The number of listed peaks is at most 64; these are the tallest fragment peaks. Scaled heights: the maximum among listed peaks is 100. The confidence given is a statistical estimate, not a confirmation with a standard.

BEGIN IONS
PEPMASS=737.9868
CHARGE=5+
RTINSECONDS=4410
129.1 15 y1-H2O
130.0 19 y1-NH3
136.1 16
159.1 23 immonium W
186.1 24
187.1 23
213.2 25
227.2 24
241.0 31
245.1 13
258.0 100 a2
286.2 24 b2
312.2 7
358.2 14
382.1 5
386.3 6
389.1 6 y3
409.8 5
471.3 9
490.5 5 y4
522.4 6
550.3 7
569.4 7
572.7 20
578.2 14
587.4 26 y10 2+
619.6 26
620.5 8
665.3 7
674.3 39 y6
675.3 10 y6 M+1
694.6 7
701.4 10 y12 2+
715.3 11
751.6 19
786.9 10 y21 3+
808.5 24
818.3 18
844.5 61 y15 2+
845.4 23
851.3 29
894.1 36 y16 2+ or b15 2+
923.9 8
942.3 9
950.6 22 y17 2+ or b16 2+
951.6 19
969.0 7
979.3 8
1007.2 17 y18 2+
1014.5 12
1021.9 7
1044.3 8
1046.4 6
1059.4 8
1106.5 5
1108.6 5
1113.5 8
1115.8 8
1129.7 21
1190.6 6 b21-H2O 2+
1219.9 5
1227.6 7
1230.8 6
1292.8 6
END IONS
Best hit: WVPEITHHCPKTPFLLVGTQIDLRDDPSTIEK (0.90)
Mass error: +0.1 ppm
Share of listed intensity explained: 42%
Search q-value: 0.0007
Observed mass: 3684.898 Da
Residues the ladder does not order: W1-V2, P3-K11, T12-F14, L15-V17, G18-Q20, I21-D22, L23-D26, P27-S28, I30-K32

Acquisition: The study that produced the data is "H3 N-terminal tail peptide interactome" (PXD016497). The sample is from Xenopus laevis. Sample conditions: material: egg extract; extract: biotinylated H3.3 N-terminal tail peptide pull-down, streptavidin beads. The peptides result from digestion with trypsin. Instrument: Orbitrap Fusion, HCD. The fragment scans are low resolution (about ±0.5 m/z).